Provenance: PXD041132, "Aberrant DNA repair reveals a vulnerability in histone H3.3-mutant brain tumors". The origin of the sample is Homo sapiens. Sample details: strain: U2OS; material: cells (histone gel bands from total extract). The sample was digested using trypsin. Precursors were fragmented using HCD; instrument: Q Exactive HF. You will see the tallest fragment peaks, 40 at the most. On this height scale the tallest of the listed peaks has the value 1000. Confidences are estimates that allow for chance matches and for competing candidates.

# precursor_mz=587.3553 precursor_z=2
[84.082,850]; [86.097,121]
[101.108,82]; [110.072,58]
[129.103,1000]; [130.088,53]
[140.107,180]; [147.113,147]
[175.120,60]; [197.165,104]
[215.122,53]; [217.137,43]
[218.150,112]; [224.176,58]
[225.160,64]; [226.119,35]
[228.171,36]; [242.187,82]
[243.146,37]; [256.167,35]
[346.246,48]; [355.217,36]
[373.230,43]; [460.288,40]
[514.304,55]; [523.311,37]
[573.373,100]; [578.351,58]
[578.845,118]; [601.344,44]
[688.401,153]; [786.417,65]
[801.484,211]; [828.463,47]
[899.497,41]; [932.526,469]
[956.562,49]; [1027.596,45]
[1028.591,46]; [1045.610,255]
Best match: KLMLDLNKAK (99%)
Formula: C52H96N14O14S
Calculated mass: 1172.6951 Da
Error: +0.8 ppm
Bonds covered: 9 of 9
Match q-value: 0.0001
Protein's organism: Homo sapiens
Measured neutral mass: 1172.696 Da
Residues whose order the peaks leave open: none
Ion assignments:
[84.082,850] Imm-K-NH3; [86.097,121] Imm-L/I
[101.108,82] a1; [110.072,58] ?
[129.103,1000] y1-H2O; [130.088,53] y1-NH3
[140.107,180] ?; [147.113,147] y1
[175.120,60] ?; [197.165,104] ?
[215.122,53] ?; [217.137,43] ?
[218.150,112] y2; [224.176,58] b2-H2O
[225.160,64] b2-NH3; [226.119,35] ?
[228.171,36] ?; [242.187,82] b2
[243.146,37] internal NK; [256.167,35] ?
[346.246,48] y3; [355.217,36] b3-H2O
[373.230,43] b3; [460.288,40] y4
[514.304,55] b9^2; [523.311,37] y9^2
[573.373,100] y5; [578.351,58] precursor-H2O^2
[578.845,118] precursor-NH3^2; [601.344,44] b5
[688.401,153] y6; [786.417,65] ?
[801.484,211] y7; [828.463,47] b7
[899.497,41] ?; [932.526,469] y8
[956.562,49] b8; [1027.596,45] b9
[1028.591,46] y9-NH3; [1045.610,255] y9